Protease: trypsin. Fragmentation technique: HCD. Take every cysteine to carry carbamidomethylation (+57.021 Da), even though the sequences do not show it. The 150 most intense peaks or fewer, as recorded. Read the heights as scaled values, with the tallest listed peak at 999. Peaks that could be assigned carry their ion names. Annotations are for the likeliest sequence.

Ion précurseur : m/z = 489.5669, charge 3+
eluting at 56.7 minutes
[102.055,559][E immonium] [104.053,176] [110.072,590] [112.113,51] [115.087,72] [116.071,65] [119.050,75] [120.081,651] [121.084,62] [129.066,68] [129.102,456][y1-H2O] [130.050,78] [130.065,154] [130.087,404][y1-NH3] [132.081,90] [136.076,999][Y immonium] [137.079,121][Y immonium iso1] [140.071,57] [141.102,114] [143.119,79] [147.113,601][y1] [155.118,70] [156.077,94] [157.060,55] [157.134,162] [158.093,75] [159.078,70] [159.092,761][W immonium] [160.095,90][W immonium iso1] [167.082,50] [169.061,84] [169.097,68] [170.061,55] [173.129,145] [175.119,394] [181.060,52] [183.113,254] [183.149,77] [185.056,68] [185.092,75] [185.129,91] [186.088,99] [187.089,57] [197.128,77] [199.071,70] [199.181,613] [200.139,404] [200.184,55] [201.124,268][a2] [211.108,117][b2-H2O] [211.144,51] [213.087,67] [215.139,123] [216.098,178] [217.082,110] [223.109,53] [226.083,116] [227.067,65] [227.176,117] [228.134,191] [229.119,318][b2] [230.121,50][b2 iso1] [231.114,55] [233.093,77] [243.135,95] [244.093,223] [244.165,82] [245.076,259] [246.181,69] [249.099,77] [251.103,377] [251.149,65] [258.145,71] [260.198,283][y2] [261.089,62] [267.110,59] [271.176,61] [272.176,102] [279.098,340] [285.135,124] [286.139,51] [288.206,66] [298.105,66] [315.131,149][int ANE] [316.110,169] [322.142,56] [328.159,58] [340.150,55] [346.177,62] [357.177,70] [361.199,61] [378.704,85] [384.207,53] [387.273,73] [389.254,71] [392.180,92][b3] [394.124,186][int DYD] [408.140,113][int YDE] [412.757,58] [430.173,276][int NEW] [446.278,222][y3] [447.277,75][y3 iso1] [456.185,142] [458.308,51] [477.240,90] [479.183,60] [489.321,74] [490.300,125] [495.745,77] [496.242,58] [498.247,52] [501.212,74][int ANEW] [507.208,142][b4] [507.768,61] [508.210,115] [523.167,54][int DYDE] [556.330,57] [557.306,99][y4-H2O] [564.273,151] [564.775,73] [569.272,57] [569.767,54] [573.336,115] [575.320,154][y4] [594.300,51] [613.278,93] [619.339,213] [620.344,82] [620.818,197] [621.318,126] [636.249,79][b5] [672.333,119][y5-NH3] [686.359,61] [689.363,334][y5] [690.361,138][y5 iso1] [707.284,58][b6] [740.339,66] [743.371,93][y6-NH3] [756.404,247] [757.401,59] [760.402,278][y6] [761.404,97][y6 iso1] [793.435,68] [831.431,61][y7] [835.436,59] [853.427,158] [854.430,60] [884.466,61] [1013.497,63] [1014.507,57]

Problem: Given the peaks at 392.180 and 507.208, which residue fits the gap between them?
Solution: That is a gap of 115.028, so it matches aspartate (D) (residue mass 115.027).

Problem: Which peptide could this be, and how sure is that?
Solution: {"LDYDEAANEWLK": "99%"}